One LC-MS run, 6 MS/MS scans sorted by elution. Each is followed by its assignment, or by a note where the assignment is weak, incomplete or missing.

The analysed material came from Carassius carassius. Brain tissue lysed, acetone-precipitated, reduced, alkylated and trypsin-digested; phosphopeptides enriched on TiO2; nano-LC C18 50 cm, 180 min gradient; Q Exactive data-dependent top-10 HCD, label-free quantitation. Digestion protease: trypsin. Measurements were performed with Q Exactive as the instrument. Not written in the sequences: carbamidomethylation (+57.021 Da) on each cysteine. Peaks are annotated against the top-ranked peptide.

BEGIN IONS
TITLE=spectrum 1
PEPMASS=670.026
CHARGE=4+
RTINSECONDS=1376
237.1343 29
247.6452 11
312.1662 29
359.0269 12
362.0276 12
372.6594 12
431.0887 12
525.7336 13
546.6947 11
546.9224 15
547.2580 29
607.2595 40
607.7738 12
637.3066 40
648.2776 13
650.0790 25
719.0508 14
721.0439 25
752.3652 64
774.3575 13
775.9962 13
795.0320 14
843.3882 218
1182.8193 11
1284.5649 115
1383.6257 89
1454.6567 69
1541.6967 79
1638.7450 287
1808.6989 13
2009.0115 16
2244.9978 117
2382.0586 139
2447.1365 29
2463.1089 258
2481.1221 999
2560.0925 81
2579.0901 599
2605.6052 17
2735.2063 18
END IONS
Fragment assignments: 237.13 = b2+; 247.65 = y3++; 312.17 = y4++; 525.73 = y8-H3PO4++; 607.26 = y9-H3PO4++; 637.31 = b5+; 648.28 = b11++; 752.37 = y5+; 774.36 = b6+; 843.39 = b7-H3PO4+; 1284.56 = y10-H3PO4+; 1383.63 = y11-H3PO4+; 1454.66 = y12-H3PO4+; 1541.70 = y13-H3PO4+; 1638.75 = y14-H3PO4+
Top candidate: VHERDHS[+79.9663]PSAVAYNS[+79.9663]DEERYR
Reliability: 0.98
Modifications: phosphorylation on S7 and phosphorylation on S15

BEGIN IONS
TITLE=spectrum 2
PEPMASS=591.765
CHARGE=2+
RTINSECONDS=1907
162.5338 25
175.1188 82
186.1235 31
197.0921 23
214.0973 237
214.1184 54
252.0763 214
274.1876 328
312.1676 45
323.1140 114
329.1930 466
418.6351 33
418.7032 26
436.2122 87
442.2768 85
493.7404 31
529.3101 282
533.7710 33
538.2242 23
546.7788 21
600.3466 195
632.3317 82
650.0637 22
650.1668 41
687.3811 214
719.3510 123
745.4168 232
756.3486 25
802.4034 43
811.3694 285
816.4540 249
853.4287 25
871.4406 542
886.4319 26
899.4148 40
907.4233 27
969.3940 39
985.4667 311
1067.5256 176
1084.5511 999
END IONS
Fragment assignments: 175.12 = y1+; 186.12 = a2+; 197.09 = b2-NH3+; 214.12 = b2+; 312.17 = y3-NH3+; 329.19 = y3+; 436.21 = y9-H3PO4++; 442.28 = y4+; 529.31 = y5+; 600.35 = y6+; 687.38 = y7+; 756.35 = b8-H3PO4+; 802.40 = y8+; 969.39 = y9+; 985.47 = y10-H3PO4+
Top candidate: VNS[+79.9663]DSASLPGR
Reliability: 0.90
Modifications: phosphorylation on S3 | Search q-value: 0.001

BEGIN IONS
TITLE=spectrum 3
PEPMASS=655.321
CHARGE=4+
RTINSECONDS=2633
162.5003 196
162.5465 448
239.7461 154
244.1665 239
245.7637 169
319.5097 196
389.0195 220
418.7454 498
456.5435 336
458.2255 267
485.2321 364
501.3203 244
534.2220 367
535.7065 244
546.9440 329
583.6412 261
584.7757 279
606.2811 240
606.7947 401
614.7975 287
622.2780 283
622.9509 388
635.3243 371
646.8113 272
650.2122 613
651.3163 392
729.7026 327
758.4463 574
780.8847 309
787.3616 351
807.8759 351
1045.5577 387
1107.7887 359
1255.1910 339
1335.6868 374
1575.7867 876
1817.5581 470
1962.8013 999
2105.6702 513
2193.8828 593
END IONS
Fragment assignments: 244.17 = y2+; 458.23 = b8++; 501.32 = y4+; 584.78 = b11-NH3++; 758.45 = y7+; 787.36 = b14++; 1045.56 = y10+; 1575.79 = y15+
Top candidate: KEEKEAEAQAAMEQASEGSLTRPK
Reliability: 0.90
Modifications: none | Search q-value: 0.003

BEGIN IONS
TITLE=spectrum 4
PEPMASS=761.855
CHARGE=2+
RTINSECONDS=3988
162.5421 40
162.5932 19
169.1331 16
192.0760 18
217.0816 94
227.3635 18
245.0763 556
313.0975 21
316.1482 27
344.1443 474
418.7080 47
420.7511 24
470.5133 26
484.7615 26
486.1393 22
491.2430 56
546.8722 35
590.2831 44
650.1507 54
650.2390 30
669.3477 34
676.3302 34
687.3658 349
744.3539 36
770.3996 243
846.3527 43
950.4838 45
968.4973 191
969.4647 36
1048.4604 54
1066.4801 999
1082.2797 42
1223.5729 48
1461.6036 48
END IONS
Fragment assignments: 217.08 = a2+; 245.08 = b2+; 316.15 = a3+; 344.14 = b3+; 491.24 = y4+; 590.28 = y10++; 687.37 = y6+; 770.40 = y7-H3PO4+; 968.50 = y9-H3PO4+; 1048.46 = y9-H2O+; 1066.48 = y9+
Top candidate: DEVLPTT[+79.9663]PVSEQK
Reliability: 0.98
Modifications: phosphorylation on T7

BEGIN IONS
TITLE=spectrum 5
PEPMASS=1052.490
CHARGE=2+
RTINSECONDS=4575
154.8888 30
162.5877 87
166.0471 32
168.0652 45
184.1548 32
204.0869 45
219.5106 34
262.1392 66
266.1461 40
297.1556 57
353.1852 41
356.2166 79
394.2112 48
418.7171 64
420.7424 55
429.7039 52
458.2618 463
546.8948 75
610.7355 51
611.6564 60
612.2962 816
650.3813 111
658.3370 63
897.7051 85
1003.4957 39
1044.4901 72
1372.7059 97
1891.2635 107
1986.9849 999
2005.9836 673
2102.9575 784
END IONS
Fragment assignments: 262.14 = y2+; 356.22 = b3+; 458.26 = y4+; 658.34 = y6+; 1003.50 = parent-H3PO4++
Top candidate: LLEYLDKTS[+79.9663]SSEAEPVDK
Reliability: 0.15
Competing matches: LLEYLDKTSS[+79.9663]SEAEPVDK, 0.15; LLEYLDKTSSS[+79.9663]EAEPVDK, 0.15; LLEYLDKT[+79.9663]SSSEAEPVDK, 0.10; something unlisted, 0.45

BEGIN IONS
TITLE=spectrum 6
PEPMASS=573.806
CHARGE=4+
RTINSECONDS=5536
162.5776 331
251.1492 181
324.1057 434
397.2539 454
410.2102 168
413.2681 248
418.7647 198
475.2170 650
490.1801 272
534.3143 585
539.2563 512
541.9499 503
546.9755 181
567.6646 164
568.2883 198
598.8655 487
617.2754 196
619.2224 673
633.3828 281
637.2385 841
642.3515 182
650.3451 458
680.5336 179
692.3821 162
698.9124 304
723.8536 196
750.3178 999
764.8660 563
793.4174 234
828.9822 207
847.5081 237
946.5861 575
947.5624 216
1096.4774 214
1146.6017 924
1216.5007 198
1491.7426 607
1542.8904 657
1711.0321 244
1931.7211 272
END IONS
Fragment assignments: 251.15 = HI internal; 324.11 = b2+; 397.25 = y3+; 410.21 = b4-H3PO4+; 490.18 = b4-H2O+; 534.31 = y4+; 539.26 = b5-H3PO4+; 568.29 = b10-H3PO4++; 598.87 = y10++; 617.28 = b10++; 619.22 = b5-H2O+; 633.38 = y5+; 637.24 = b5+; 750.32 = b6+; 764.87 = b13-H2O++; 847.51 = y7+; 946.59 = y8+; 1096.48 = b9+; 1146.60 = parent++; 1216.50 = b10-NH3+; 1542.89 = y13+
Top candidate: RS[+79.9663]PSELFAQHIVTIVHHIK
Reliability: 0.99
Modifications: phosphorylation on S2 | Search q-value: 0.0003